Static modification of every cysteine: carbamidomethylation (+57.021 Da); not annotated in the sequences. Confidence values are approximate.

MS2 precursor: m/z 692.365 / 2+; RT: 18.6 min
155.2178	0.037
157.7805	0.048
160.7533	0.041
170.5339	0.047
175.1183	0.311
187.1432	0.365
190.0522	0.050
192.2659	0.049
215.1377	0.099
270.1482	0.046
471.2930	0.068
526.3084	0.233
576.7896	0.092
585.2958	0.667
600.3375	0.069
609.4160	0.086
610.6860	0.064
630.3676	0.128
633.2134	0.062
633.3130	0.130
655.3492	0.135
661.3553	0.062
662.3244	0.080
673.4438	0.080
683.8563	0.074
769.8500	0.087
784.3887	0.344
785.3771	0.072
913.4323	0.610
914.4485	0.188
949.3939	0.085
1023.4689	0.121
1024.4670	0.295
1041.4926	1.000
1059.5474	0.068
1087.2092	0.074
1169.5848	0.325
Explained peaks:
  175.1183 y1
  526.3084 y4
  655.3492 y5
  784.3887 y6
  913.4323 y7
  1041.4926 y8
  1169.5848 y9
  585.2958 y9++
  215.1377 b2
  471.2930 b4
  600.3375 b5
  1024.4670 y8-NH3
  187.1432 a2
Peptide call: TLKQEEETHIR
Probability correct: 0.99
Mods: none | Theoretical neutral mass: 1382.7154 Da | Share of listed intensity explained: 71% | Backbone bonds with an ion: 7 of 10 | Species: Homo sapiens | Observed mass: 1382.715 Da

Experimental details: Species sampled: Homo sapiens. Cleaved with trypsin. Peptides were fragmented with HCD.